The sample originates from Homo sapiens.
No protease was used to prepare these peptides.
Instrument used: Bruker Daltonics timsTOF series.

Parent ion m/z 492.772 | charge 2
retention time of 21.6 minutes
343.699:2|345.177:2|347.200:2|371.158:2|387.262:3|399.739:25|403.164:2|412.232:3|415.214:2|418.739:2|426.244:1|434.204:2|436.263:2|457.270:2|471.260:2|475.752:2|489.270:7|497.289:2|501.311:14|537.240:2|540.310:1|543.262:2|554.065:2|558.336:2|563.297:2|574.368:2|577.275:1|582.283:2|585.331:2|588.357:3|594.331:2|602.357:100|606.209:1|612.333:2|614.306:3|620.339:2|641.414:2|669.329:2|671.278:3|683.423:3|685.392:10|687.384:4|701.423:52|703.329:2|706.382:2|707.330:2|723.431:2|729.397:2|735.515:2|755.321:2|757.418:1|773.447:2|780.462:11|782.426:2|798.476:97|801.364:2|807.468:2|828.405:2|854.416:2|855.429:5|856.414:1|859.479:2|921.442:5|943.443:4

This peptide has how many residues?
The peptide is 9 residues long.

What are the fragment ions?
387.262 [y3], 501.311 [y4], 602.357 [y5], 701.423 [y6], 798.476 [y7], 399.739 [y7(2+)], 585.331 [y5-NH3], 683.423 [y6-H2O], 780.462 [y7-H2O], 471.260 [int TNVR]

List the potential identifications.
1. GEPVTNVRL 99%

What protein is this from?
F-BAR domain only protein 1 (FCHO1, O14526), residues 795 to 803.

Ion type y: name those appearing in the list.
y3, y4, y5, y6 and y7.

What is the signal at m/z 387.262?
Ion y3 is the peak at m/z 387.262: the last 3 residues (VRL), charge 1+.